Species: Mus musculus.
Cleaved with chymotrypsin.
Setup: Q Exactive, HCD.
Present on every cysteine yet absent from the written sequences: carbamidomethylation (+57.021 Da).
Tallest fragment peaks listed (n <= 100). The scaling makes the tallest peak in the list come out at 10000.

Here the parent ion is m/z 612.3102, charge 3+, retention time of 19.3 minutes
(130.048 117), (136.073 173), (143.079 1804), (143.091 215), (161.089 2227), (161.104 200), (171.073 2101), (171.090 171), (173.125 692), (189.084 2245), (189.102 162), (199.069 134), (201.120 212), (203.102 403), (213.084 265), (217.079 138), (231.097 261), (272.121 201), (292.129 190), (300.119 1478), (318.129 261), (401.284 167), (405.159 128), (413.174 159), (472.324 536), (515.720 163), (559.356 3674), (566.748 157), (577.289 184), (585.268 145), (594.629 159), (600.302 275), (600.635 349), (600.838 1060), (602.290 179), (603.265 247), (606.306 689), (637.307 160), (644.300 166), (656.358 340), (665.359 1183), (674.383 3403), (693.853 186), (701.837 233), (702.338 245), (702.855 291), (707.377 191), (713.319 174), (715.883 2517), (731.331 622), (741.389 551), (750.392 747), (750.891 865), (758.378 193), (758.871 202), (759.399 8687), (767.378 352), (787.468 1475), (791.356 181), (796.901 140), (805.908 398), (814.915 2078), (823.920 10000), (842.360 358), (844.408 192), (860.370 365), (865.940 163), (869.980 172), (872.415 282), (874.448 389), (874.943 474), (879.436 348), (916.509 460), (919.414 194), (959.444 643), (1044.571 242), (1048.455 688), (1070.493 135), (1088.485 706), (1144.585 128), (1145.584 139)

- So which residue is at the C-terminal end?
  Residue: leucine or isoleucine (L/I).

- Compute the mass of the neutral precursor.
  The m/z less the proton mass (1.00728), all multiplied by 3, is 1833.909 Da.

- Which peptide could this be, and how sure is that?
  STESTERQELDSARLL
Probability correct: 0.99
Other candidates: n/a

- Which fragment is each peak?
  int. TE-CO (203.10), int. TE (231.10), b3-H2O+ (300.12), b3+ (318.13), y3+ (401.28), b4+ (405.16), y4+ (472.32), b9-H2O++ (515.72), y5+ (559.36), y10++ (600.84), parent-H2O+++ (606.31), y11-H2O++ (656.36), y11++ (665.36), y6+ (674.38), y12++ (715.88), y13-H2O++ (750.39), y13-NH3++ (750.89), y13++ (759.40), y7+ (787.47), b7+ (791.36), y14-H2O++ (814.92), y14++ (823.92), y15++ (874.45), y15++ isotope (874.94), y8+ (916.51), b8+ (919.41), y9+ (1044.57), b9+ (1048.46)

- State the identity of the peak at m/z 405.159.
  Peak at m/z 405.159, assigned b4+: the first 4 residues (STES), charge 1+.

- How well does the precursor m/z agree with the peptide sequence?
  By calculation the m/z is 612.3096, which means an error of +1.1 ppm.

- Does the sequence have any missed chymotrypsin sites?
  2 (after L10 and L15).